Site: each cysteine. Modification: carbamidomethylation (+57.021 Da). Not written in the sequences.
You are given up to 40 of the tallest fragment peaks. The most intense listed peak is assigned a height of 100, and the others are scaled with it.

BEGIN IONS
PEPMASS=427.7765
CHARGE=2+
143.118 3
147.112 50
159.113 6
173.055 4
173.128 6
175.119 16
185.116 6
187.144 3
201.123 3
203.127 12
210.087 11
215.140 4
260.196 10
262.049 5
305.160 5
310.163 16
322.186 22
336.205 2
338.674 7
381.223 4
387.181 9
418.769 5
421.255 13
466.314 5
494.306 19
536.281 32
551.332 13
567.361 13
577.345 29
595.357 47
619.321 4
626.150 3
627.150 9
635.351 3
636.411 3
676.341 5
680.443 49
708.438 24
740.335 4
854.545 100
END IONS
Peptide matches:
1) [+27.9949]-VPRLTIK (likely, 80%)
Neutral mass: 853.538 Da
Labelled peaks: 147.112: y1 +K | 260.196: y2 +I | 381.223: b3 +[+27.9949]-VPR | 494.306: b4 +L | 595.357: b5 +T | 708.438: b6 +I | 577.345: b5-H2O | 466.314: a4 | 567.361: a5 | 680.443: a6 | 418.769: prec-H2O^2+ | 854.545: prec

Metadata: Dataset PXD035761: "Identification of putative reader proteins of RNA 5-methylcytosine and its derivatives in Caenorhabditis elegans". The analysed material came from Caenorhabditis elegans. RNA pulldown study to find proteins that read 5-methylcytosine (m5C) and its oxidised derivatives (hm5C, hm5Cm, f5C) in C. elegans. Biotinylated RNA baits carrying modified cytosines in single-strand, double-strand and loop contexts were incubated with whole-worm lysates from gravid adults, with beads-only and unmodified-C baits as controls, in biological triplicate. Proteolysis: trypsin. Mass spectrometer: Q Exactive. Multiply charged fragments may be listed at their singly charged m/z, since the data were charge-deconvoluted.